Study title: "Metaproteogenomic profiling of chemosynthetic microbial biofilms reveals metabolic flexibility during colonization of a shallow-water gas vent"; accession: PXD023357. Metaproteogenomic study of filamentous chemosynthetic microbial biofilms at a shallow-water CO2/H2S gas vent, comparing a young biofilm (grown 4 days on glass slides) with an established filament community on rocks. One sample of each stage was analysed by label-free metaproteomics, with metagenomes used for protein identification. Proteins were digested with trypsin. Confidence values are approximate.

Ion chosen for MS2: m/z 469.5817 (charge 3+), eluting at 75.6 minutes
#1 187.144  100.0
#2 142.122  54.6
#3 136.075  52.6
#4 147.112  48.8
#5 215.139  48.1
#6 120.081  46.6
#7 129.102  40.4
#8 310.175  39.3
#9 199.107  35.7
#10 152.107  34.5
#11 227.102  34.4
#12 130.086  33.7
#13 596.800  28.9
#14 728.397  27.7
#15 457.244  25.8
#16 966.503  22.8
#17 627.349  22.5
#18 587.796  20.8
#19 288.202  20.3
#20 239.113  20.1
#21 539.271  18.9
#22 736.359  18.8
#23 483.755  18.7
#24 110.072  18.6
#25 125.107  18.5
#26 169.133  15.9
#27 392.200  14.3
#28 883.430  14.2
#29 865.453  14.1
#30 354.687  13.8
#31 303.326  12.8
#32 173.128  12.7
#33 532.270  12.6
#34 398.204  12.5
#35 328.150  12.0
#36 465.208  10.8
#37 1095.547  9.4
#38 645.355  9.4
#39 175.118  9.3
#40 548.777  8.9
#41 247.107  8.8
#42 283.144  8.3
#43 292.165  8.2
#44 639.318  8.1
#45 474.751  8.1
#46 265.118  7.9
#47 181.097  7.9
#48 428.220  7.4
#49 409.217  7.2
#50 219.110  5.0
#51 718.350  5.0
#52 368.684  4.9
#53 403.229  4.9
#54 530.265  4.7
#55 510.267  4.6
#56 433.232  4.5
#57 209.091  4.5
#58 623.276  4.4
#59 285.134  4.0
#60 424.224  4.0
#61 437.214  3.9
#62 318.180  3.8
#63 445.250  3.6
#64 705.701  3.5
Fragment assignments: 110.07 immonium H, 120.08 immonium F, 129.10 y1-H2O, 130.09 y1-NH3, 136.08 immonium Y, 147.11 y1, 181.10 internal TP-H2O, 187.14 a2, 199.11 internal TP, 209.09 internal PE-H2O, 215.14 b2, 227.10 internal PE, 239.11 internal TH, 292.17 y2-H2O, 310.18 y2, 318.18 internal GIF, 328.15 internal TPE, 398.20 y10(3+), 409.22 internal HTGI, 424.22 y7-H2O(2+), 433.23 y7(2+), 457.24 y3, 465.21 internal PETH, 474.75 y8-H2O(2+), 483.76 y8(2+), 539.27 y9-H2O(2+), 587.80 y10-H2O(2+), 596.80 y10(2+), 623.28 internal PETHTG, 627.35 y5, 728.40 y6, 865.45 y7, 966.50 y8, 1095.55 y9
Best candidate: LTPETHTGIFYK [99%]
PTMs: none; Precursor mass error: -0.6 ppm; Bond coverage: 9 of 11; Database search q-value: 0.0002